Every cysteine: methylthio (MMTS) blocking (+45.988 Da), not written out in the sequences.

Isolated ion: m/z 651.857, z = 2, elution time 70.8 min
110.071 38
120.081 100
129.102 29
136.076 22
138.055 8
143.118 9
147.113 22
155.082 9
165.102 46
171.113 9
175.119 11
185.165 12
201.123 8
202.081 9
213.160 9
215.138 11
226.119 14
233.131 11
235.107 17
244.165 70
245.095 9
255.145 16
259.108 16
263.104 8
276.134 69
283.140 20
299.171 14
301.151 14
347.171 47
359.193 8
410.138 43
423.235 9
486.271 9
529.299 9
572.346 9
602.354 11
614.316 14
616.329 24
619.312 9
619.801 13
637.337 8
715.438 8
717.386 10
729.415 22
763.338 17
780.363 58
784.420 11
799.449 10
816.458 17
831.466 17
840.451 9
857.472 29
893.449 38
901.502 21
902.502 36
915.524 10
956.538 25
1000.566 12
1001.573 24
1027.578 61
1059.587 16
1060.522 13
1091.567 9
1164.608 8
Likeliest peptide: FQAVQISGLDPK (99%)
PTMs: none
Molecular formula: C59H95N15O18
Explained intensity: 42%
Bonds covered: 9 of 11
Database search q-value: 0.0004
From protein: Peptide deformylase (Pdf, F1LVY9)
Neutral mass: 1301.699 Da
Residues whose order the peaks leave open: F1-Q2, G8-L9
Fragment annotation:
110.071 38 unknown
120.081 100 immonium F
129.102 29 y1-H2O
136.076 22 unknown
138.055 8 unknown
143.118 9 unknown
147.113 22 y1
155.082 9 unknown
165.102 46 unknown
171.113 9 unknown
175.119 11 unknown
185.165 12 unknown
201.123 8 unknown
202.081 9 unknown
213.160 9 unknown
215.138 11 unknown
226.119 14 unknown
233.131 11 unknown
235.107 17 unknown
244.165 70 y2
245.095 9 unknown
255.145 16 unknown
259.108 16 b2-NH3
263.104 8 unknown
276.134 69 b2
283.140 20 unknown
299.171 14 internal-QAV
301.151 14 unknown
347.171 47 b3
359.193 8 y3
410.138 43 unknown
423.235 9 unknown
486.271 9 unknown
529.299 9 y5
572.346 9 unknown
602.354 11 unknown
614.316 14 unknown
616.329 24 y6
619.312 9 unknown
619.801 13 unknown
637.337 8 unknown
715.438 8 unknown
717.386 10 unknown
729.415 22 y7
763.338 17 unknown
780.363 58 unknown
784.420 11 unknown
799.449 10 unknown
816.458 17 unknown
831.466 17 unknown
840.451 9 y8-NH3
857.472 29 y8
893.449 38 unknown
901.502 21 unknown
902.502 36 unknown
915.524 10 unknown
956.538 25 y9
1000.566 12 unknown
1001.573 24 unknown
1027.578 61 y10
1059.587 16 unknown
1060.522 13 unknown
1091.567 9 unknown
1164.608 8 unknown

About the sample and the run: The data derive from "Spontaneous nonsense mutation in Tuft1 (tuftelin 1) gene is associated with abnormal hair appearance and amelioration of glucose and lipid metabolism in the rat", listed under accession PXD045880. The sample originates from Rattus norvegicus. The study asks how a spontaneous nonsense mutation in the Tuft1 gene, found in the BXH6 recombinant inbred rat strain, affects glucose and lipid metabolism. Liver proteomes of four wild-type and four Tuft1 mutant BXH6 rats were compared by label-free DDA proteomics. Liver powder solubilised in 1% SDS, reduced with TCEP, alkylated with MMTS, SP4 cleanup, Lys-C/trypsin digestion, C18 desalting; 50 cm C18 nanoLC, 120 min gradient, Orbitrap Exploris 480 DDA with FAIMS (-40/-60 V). Experimental condition: strain: BXH6 recombinant inbred; material: liver; genotype: Tuft1 nonsense mutant. Digest: trypsin. Acquisition details: instrument Orbitrap Exploris 480, fragmentation HCD.